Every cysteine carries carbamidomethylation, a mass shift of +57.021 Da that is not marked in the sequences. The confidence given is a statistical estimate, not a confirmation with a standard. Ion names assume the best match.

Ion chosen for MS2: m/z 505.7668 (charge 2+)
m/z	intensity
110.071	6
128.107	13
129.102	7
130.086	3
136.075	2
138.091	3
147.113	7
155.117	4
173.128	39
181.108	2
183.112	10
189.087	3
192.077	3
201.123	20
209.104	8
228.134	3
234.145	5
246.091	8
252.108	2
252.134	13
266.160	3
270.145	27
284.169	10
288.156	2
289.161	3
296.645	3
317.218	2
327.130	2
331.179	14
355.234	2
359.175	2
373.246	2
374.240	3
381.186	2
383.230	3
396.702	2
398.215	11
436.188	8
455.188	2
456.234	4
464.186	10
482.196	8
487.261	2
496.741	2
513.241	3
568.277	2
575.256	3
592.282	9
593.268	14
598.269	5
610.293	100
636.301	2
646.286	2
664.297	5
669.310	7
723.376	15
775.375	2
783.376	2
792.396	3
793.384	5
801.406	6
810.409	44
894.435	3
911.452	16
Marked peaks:
y5	610.293
y7	810.409
a2	173.128
b3-H2O	270.145
b2	201.123
y8	911.452
y6	723.376
y5-NH3	593.268
y3	398.215
b2-H2O	183.112
y2	284.169
int PDNH	464.186
y5-H2O	592.282
y1-H2O	129.102
y1	147.113
immonium H	110.071
y7-NH3	793.384
y8²⁺	456.234
int TS	189.087
y2-H2O	266.160
y4	513.241
y7-H2O	792.396
b4-H2O	383.230
y1-NH3	130.086
y5-H2O²⁺	296.645
y8-NH3	894.435
int PDN	327.130
b3	288.156
int NH	252.108
y7-H2O²⁺	396.702
y3-NH3	381.186
Possible peptides:
1. VTSLPDNHK [99%]
Elemental formula: C43H71N13O15
Error: -0.2 ppm
Explained intensity: 72%
Bonds covered: 8 of 8
Measured neutral mass: 1009.519 Da

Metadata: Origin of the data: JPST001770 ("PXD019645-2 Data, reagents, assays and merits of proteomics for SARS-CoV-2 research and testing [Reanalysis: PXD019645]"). Peptides were generated by digestion with trypsin. MS instrument: Orbitrap Fusion Lumos.